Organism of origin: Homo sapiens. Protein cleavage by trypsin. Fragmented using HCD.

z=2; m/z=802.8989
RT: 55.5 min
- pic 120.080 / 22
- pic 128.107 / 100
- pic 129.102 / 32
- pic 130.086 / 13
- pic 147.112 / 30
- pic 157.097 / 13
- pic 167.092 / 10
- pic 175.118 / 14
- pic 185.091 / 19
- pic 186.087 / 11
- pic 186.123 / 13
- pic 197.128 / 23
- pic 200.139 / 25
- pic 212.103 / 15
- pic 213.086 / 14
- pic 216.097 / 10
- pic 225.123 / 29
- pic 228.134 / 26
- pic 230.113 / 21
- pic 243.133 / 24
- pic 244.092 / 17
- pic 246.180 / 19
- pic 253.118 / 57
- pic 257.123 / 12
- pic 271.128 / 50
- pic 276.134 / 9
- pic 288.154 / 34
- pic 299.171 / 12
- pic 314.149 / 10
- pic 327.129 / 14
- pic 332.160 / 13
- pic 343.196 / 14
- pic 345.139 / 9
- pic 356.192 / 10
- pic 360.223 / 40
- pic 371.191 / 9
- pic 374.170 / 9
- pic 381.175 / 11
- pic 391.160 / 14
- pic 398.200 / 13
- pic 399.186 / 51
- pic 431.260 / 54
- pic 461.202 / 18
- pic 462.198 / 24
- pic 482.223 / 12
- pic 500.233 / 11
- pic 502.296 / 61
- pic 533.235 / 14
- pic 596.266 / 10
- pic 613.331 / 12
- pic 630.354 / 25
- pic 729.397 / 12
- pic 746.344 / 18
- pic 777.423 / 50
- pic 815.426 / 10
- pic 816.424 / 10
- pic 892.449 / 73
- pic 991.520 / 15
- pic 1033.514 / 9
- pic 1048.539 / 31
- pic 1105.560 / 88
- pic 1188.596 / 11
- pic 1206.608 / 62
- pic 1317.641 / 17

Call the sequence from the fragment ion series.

The 2+ precursor at m/z 802.8989 corresponds to a neutral mass of 1603.783 Da.

y series | from C-terminus | start H2O + H+ (19.018):
y1 147.112: +128.094 = K
y2 246.180: +99.068 = V
y3 360.223: +114.043 = N
y4 431.260: +71.037 = A
y5 502.296: +71.036 = A
y6 630.354: +128.058 = Q
y7 777.423: +147.069 = F
y8 892.449: +115.026 = D
y9 991.520: +99.071 = V
y10 1048.539: +57.019 = G
y11 1105.560: +57.021 = G
y12 1206.608: +101.048 = T
How far from the last y ion to MH+? 398.18 = a gap of unknown composition

The b ions, taken from the N-terminus, build up from a proton (1.007):
b ion 271.128: +270.121 = a gap of unknown composition
b ion 399.186: +128.058 = Q
b ion 500.233: +101.047 = T

That gives {270.121}QTGGVDFQAANVK; these steps do not settle the rest.

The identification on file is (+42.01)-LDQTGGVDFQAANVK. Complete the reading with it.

The gap of 270.121 is (+42.01)-LD, calculated 270.122.
Calculated mass 1603.784 Da; observed 1603.783 Da.

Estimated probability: 99%
Fragment annotation:
120.080: immonium F
128.107: a1
129.102: y1-H2O
130.086: y1-NH3
147.112: y1
157.097: internal GV
186.087: internal AN
212.103: internal QT-H2O
216.097: internal TGG
230.113: internal QT
243.133: a2
244.092: internal DQ
246.180: y2
253.118: b2-H2O
257.123: internal AAN
271.128: b2
276.134: internal FQ
327.129: internal DQT-H2O
343.196: y3-NH3
345.139: internal DQT
356.192: internal AANV
360.223: y3
371.191: a3
381.175: b3-H2O
391.160: internal DFQ
399.186: b3
431.260: y4
462.198: internal DFQA
482.223: b4-H2O
500.233: b4
502.296: y5
596.266: b6-H2O
613.331: y6-NH3
630.354: y6
777.423: y7
892.449: y8
991.520: y9
1048.539: y10
1105.560: y11
1188.596: y12-H2O
1206.608: y12
1317.641: y13-NH3